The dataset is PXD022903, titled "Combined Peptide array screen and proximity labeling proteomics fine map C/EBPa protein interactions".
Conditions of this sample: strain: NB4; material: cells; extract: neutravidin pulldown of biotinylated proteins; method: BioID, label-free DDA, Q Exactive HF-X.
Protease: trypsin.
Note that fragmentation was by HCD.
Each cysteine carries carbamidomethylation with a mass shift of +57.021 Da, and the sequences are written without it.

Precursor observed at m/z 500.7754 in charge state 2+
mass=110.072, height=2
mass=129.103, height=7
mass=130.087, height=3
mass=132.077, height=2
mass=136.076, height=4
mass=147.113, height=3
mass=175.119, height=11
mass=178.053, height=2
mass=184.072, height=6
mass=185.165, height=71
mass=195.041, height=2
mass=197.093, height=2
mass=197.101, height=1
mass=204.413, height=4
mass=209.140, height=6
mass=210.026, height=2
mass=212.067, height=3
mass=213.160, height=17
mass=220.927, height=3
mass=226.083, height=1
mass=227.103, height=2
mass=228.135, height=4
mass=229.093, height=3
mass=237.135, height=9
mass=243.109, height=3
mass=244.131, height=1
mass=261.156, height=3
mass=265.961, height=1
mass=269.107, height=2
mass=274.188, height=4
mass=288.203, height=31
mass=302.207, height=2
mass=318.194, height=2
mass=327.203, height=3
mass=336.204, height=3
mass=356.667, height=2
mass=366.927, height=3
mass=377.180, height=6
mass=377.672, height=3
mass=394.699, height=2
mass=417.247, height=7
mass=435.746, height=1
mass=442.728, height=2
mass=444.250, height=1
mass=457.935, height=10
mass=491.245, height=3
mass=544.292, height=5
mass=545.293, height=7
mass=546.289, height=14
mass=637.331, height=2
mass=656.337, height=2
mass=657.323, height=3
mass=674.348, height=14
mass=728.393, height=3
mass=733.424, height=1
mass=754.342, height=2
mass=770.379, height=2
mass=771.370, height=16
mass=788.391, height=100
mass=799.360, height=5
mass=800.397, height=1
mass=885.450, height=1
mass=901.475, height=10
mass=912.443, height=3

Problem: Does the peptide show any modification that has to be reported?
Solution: Modifications to report: none.

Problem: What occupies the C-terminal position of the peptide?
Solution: Residue: arginine (R).

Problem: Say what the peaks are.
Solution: {"y1": 175.119, "y2": 288.203, "y3": 417.247, "y4": 546.289, "y5": 674.348, "y6": 788.391, "y6^2": 394.699, "y7": 901.475, "b2": 213.160, "b3": 327.203, "y5-H2O": 656.337, "y5-NH3": 657.323, "y6-H2O": 770.379, "y6-NH3": 771.370, "y7-NH3^2": 442.728, "a2": 185.165, "IN internal": 228.135, "NQ internal": 243.109}

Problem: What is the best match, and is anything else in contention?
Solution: VINQEELR, very high